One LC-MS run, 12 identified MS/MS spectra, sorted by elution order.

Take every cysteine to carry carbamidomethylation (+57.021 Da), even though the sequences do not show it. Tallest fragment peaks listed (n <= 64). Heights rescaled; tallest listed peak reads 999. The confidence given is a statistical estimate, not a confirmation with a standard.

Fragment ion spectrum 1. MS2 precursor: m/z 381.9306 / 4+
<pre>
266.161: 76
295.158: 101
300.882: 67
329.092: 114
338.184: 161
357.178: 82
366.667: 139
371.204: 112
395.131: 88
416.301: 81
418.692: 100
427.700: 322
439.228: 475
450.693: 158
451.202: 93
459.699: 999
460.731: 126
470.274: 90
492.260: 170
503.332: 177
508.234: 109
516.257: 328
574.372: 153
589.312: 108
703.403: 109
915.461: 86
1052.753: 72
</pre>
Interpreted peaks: 338.184 is y2; 439.228 is y3; 366.667 is b6^2; 459.699 is b8^2; 508.234 is b9^2; 492.260 is y4-18; 589.312 is y5-18; 295.158 is y5-18^2; 450.693 is b8-18^2
Suggested sequence: FRGHSM[+15.9949]ADPATYR 90%
Stretches of unproven order: F1-M6, A7-D8, Y12-R13

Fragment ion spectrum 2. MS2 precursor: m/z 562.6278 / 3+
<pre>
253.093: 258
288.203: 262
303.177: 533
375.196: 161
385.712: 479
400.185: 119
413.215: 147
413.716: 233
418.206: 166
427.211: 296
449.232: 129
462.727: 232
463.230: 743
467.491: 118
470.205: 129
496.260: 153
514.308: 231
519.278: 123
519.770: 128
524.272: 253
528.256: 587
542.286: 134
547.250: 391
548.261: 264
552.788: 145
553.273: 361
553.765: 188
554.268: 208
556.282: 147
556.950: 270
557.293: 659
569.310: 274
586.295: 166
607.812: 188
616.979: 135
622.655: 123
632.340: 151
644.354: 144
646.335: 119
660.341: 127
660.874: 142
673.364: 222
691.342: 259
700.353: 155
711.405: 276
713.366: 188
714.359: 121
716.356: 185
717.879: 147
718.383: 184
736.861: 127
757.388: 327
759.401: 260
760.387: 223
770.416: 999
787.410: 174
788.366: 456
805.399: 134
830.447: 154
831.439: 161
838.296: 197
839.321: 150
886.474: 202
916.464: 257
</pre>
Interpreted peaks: 303.177 is y3; 673.364 is y7; 770.416 is y8; 385.712 is y8^2; 528.256 is b6; 788.366 is b8; 916.464 is b9; 556.950 is prec-17^3
Suggested sequence: RGADGAPYKPGDVVAGR 90%
Stretches of unproven order: R1-A6, P7-Y8, G11-V14, A15-R17

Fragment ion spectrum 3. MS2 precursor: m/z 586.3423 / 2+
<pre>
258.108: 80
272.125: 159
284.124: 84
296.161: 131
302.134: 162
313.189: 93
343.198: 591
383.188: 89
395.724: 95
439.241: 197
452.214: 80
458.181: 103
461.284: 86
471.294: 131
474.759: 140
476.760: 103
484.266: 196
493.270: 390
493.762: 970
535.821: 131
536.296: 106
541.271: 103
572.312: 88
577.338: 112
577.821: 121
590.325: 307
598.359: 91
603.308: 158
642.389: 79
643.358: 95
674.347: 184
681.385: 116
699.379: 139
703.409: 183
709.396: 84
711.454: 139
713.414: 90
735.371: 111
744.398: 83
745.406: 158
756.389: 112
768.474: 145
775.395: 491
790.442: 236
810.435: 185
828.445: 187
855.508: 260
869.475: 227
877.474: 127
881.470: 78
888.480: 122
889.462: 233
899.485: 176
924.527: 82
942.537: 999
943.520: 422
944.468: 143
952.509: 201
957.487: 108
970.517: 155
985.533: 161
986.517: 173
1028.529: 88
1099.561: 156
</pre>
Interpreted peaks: 711.454 is y7; 768.474 is y8; 855.508 is y9; 942.537 is y10; 535.821 is y11^2; 924.527 is y10-18; 810.435 is b9-17; 577.338 is prec-18^2
Suggested sequence: TKSSGPLGVGLR 90%
Stretches of unproven order: P6-R12
Probable second peptide in the scan: GEPLTAGEIER (2+, m/z 586.30): 284.124 is b3; 603.308 is y5; 674.347 is y6; 775.395 is y7; 888.480 is y8; 985.533 is y9

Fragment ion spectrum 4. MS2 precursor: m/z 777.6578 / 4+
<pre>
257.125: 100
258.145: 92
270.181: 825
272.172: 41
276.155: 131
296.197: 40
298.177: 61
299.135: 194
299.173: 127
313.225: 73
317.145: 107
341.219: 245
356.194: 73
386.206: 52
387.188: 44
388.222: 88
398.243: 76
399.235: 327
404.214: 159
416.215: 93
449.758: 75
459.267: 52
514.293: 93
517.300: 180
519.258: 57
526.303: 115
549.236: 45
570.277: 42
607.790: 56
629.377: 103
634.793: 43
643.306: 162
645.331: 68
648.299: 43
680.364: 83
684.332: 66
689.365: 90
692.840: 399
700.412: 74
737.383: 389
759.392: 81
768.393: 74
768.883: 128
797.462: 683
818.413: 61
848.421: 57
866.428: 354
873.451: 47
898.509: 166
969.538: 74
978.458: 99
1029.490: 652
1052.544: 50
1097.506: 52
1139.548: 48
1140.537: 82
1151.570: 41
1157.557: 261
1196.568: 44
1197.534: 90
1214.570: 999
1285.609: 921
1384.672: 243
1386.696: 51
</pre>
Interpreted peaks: 459.267 is y4; 629.377 is y6; 700.412 is y7; 797.462 is y8; 399.235 is y8^2; 898.509 is y9; 449.758 is y9^2; 969.538 is y10; 317.145 is b4; 416.215 is b5; 299.135 is b4-18
Suggested sequence: SASAVTGTTVISQGHPVQTQSTATPAGLAVNR 90%
Stretches of unproven order: S1-A4, T6-T22, G27-L28, A29-R32
Probable second peptide in the scan: AVVAGQYEGYLQEK (2+, m/z 777.89): 270.181 is b3; 276.155 is y2; 341.219 is b4; 398.243 is b5; 404.214 is y3; 517.300 is y4; 680.364 is y5; 689.365 is b7; 737.383 is y6; 866.428 is y7; 1029.490 is y8; 1151.570 is b11; 1214.570 is y10; 1285.609 is y11; 1384.672 is y12

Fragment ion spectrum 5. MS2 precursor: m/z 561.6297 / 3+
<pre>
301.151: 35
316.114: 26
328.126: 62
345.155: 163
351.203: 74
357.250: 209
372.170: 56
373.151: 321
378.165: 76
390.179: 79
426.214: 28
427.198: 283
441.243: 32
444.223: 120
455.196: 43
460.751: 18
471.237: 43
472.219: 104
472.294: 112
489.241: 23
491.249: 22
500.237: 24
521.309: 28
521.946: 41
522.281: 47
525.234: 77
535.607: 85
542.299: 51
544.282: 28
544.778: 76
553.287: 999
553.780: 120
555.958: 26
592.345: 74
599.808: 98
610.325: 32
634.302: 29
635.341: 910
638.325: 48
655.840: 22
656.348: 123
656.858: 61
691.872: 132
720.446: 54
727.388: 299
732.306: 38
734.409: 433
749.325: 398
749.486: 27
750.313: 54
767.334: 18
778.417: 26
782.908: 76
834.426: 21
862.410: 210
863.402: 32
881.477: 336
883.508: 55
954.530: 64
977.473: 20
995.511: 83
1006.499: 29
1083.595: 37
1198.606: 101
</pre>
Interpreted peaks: 351.203 is y3; 521.309 is y5; 592.345 is y6; 720.446 is y7; 883.508 is y8; 954.530 is y9; 1083.595 is y10; 542.299 is y10^2; 1198.606 is y11; 599.808 is y11^2; 656.348 is y12^2; 691.872 is y13^2; 727.388 is y14^2; 301.151 is b3; 782.908 is y15-17^2; 555.958 is prec-17^3
Suggested sequence: TQAAIDEAYKAGIFGK 99%
Stretches of unproven order: T1-Q2, G12-I13, F14-K16
Probable second peptide in the scan: QNFVYDIPK (2+, m/z 562.29): 357.250 is y3; 390.179 is b3; 635.341 is y5; 734.409 is y6; 767.334 is b6; 881.477 is y7; 977.473 is b8

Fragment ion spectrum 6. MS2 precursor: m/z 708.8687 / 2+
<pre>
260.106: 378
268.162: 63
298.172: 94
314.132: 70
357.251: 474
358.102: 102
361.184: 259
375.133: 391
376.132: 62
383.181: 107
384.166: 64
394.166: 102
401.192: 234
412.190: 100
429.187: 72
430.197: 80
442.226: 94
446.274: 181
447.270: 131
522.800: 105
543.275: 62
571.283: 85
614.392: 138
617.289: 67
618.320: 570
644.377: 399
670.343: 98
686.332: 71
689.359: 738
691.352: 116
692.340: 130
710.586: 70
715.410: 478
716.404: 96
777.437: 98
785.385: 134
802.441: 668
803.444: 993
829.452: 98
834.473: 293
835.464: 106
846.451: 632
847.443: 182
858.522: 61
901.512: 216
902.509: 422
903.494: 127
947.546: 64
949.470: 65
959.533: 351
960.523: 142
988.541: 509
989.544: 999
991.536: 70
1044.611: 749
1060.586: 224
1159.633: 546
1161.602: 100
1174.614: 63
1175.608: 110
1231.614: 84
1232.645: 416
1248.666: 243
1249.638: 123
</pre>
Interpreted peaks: 446.274 is y4; 618.320 is y6; 689.359 is y7; 802.441 is y8; 901.512 is y9; 988.541 is y10; 1174.614 is y11; 429.187 is b4; 401.192 is a4
Suggested sequence: GQGWSVLAGDTLGR 90%
Stretches of unproven order: G1-G3, G9-D10, T11-R14

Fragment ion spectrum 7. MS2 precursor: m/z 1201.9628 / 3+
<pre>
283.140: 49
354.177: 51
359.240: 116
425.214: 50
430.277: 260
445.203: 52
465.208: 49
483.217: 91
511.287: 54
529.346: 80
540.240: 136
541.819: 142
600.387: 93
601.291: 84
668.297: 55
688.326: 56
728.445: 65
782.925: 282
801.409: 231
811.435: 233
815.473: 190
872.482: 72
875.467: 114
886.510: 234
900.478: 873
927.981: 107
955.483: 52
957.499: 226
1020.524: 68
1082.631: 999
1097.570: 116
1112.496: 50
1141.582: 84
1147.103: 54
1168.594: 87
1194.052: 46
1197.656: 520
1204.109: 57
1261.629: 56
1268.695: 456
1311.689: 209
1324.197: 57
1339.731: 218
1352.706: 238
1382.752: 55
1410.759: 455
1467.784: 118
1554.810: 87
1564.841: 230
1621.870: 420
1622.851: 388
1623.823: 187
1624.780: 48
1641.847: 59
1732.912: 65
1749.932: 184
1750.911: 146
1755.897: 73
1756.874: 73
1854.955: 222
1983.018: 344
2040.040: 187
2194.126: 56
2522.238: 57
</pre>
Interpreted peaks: 359.240 is y3; 430.277 is y4; 529.346 is y5; 600.387 is y6; 728.445 is y7; 815.473 is y8; 886.510 is y9; 1082.631 is y11; 541.819 is y11^2; 1197.656 is y12; 1268.695 is y13; 1339.731 is y14; 1564.841 is y16; 782.925 is y16^2; 1621.870 is y17; 811.435 is y17^2; 1749.932 is y18; 875.467 is y18^2; 2194.126 is y23; 1097.570 is y23^2; 1147.103 is y24^2; 1324.197 is y28^2; 1352.706 is y29^2; 601.291 is b5; 688.326 is b6; 801.409 is b7; 900.478 is b8; 957.499 is b9; 1141.582 is b11; 1311.689 is b13; 1410.759 is b14; 1467.784 is b15; 1554.810 is b16; 1641.847 is b17; 1755.897 is b18; 1854.955 is b19; 927.981 is b19^2; 1983.018 is b20; 2040.040 is b21; 1020.524 is b21^2; 1168.594 is b24^2; 1204.109 is b25^2; 2522.238 is b26; 1261.629 is b26^2; 1732.912 is y18-17; 354.177 is b3-17; 1623.823 is b17-18; 872.482 is a8; 283.140 is internal QGP; 483.217 is internal PQAAD; 511.287 is internal PSGLVG
Suggested sequence: VDRTESLVGPSGLVGSSNVQGPQAADPVASQAVAIAR 99%
Stretches of unproven order: V1-E5, P10-S11, G12-L13, P22-Q23, P27-V28, I35-R37

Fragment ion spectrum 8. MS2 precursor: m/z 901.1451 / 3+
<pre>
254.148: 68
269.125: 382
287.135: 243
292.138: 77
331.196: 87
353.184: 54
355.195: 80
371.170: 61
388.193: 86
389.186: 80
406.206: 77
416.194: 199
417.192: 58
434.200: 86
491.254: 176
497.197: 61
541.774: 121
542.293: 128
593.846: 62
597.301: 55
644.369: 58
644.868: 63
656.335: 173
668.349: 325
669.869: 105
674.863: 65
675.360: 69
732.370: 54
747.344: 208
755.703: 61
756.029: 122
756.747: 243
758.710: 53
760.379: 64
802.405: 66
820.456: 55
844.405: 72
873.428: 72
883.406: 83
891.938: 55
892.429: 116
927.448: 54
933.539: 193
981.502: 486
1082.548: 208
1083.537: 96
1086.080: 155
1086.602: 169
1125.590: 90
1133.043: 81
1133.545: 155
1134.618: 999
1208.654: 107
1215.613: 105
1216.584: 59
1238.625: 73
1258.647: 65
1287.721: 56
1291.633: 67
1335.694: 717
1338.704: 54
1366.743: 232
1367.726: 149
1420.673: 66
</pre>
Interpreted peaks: 331.196 is y3; 542.293 is y5; 656.335 is y6; 981.502 is y9; 491.254 is y9^2; 1082.548 is y10; 541.774 is y10^2; 1238.625 is y12; 1335.694 is y13; 668.349 is y13^2; 1086.080 is y21^2; 1134.618 is y22^2; 287.135 is b3; 434.200 is b4; 1366.743 is b13; 269.125 is b3-18; 416.194 is b4-18; 674.863 is b13-18^2; 675.360 is b13-17^2; 406.206 is a4; 254.148 is internal PGV; 353.184 is internal PPGT; 355.195 is internal PGVT
Suggested sequence: GQTFPPGTPLKEIPGVTPLDNPNPSK 90%
Stretches of unproven order: G1-T3, P6-I13, G15-V16, P18-D20, P22-N23, P24-K26

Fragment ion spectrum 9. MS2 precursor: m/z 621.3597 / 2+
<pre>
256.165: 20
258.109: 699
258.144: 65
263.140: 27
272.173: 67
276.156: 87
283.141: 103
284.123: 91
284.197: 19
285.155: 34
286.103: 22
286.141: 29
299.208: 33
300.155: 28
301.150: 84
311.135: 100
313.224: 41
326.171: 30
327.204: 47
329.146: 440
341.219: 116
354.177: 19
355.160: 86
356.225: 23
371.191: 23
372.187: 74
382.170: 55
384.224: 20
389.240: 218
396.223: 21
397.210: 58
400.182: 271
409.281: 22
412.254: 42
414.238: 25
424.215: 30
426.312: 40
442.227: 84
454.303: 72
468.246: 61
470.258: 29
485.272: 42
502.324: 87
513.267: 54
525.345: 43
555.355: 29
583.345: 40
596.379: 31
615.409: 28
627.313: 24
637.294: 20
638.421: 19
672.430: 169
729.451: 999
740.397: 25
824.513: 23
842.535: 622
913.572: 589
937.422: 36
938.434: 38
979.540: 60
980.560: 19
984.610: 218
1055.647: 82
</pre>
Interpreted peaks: 276.156 is y2; 389.240 is y3; 502.324 is y4; 615.409 is y5; 672.430 is y6; 729.451 is y7; 842.535 is y8; 913.572 is y9; 984.610 is y10; 1055.647 is y11; 258.109 is b3; 329.146 is b4; 400.182 is b5; 513.267 is b6; 627.313 is b8; 740.397 is b9; 258.144 is y2-18; 356.225 is y7-18^2; 311.135 is b4-18; 382.170 is b5-18; 301.150 is a4; 372.187 is a5; 485.272 is a6; 256.165 is internal AAL; 284.197 is internal GLI; 327.204 is internal AAAL; 341.219 is internal LGGL
Suggested sequence: ADAAALGGLILEK 99%
Stretches of unproven order: A1-D2, E12-K13

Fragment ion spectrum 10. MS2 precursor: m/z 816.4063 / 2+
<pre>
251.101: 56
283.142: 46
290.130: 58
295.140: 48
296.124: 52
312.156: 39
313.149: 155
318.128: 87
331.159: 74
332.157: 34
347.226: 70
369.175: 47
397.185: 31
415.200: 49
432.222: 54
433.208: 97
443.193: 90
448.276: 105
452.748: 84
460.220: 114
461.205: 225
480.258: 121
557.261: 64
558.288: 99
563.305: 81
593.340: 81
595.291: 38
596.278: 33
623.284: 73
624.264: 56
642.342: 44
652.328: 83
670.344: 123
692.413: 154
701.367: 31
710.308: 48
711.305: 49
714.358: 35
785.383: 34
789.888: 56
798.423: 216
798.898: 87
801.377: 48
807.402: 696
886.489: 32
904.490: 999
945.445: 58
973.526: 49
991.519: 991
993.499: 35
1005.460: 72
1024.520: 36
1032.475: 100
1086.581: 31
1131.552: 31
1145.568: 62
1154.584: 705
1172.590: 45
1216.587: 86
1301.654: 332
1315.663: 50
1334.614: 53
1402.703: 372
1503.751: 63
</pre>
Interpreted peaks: 480.258 is y4; 593.340 is y5; 692.413 is y6; 904.490 is y8; 452.748 is y8^2; 991.519 is y9; 1154.584 is y10; 1301.654 is y11; 1402.703 is y12; 1503.751 is y13; 331.159 is b3; 313.149 is b3-18; 460.220 is b4-18; 461.205 is b4-17; 623.284 is b5-18; 624.264 is b5-17; 711.305 is b6-17; 807.402 is prec-18^2; 251.101 is internal YS; 312.156 is internal PDV
Suggested sequence: QTTFYSPDVISFAR 99%
Stretches of unproven order: P7-D8, S11-R14

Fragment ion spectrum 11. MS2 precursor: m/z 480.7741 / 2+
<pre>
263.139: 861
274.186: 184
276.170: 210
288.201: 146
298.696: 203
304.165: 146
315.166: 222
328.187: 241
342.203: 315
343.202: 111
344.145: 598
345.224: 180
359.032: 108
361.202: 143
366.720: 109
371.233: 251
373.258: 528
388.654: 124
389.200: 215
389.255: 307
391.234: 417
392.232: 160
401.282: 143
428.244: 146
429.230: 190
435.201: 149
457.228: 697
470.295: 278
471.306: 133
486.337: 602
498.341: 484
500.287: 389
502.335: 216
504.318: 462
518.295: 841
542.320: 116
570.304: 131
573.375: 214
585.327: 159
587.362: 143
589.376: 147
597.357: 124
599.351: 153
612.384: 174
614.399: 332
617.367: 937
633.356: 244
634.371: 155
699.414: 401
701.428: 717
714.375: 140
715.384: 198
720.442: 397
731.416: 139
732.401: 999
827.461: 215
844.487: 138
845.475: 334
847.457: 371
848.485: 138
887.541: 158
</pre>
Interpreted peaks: 263.139 is y2; 391.234 is y3; 504.318 is y4; 633.356 is y5; 366.720 is y6^2; 847.457 is y7; 328.187 is b3; 457.228 is b4; 845.475 is b7; 827.461 is b7-18; 429.230 is a4; 342.203 is internal VEL; 344.145 is internal DVE; 389.255 is internal LKF; 470.295 is internal VELK; 518.295 is internal ELKF
Suggested sequence: LDVELKFP 99%
Stretches of unproven order: none

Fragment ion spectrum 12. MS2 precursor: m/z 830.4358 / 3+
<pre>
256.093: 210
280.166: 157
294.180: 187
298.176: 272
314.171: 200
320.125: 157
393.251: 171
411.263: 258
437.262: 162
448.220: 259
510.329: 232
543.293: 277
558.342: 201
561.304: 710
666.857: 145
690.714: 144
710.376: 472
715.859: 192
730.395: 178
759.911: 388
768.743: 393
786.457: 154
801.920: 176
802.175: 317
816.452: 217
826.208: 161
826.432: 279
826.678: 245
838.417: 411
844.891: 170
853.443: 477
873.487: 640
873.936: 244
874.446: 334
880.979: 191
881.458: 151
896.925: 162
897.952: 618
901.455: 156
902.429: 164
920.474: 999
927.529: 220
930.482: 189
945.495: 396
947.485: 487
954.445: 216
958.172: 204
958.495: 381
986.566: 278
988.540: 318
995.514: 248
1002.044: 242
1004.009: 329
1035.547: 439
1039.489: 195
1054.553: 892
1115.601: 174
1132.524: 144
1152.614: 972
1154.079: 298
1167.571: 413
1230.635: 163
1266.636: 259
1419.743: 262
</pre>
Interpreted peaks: 294.180 is y2; 393.251 is y3; 853.443 is y7; 995.514 is y9; 1167.571 is y11; 1266.636 is y12; 897.952 is y17^2; 947.485 is y18^2; 1054.553 is y20^2; 1152.614 is y22^2; 768.743 is y22^3; 280.166 is internal PVT-18; 298.176 is internal PVT; 411.263 is internal PVTL; 510.329 is internal PVTLV
Suggested sequence: GQPVTLVGDEVKVGDAAPDFTVFK 90%
Stretches of unproven order: G1-Q2, P3-V4, T5-L6, G8-K12, G14-D15, P18-T21, F23-K24
Probable second peptide in the scan: DGFKLPDETEGKIEELVSSGSIDSIRPTATK (4+, m/z 830.68): 320.125 is b3; 448.220 is b4; 561.304 is b5; 902.429 is b8; 988.540 is y9; 1132.524 is b10; 1419.743 is y14

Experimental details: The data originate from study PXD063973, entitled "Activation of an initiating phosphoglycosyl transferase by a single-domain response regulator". Sample origin: Myxococcus xanthus DK 1622. Conditions of this sample: strain: DK1622 background; material: cells. The proteins underwent trypsin digestion. Peptides were fragmented with HCD and the spectra were recorded on Orbitrap Exploris 480.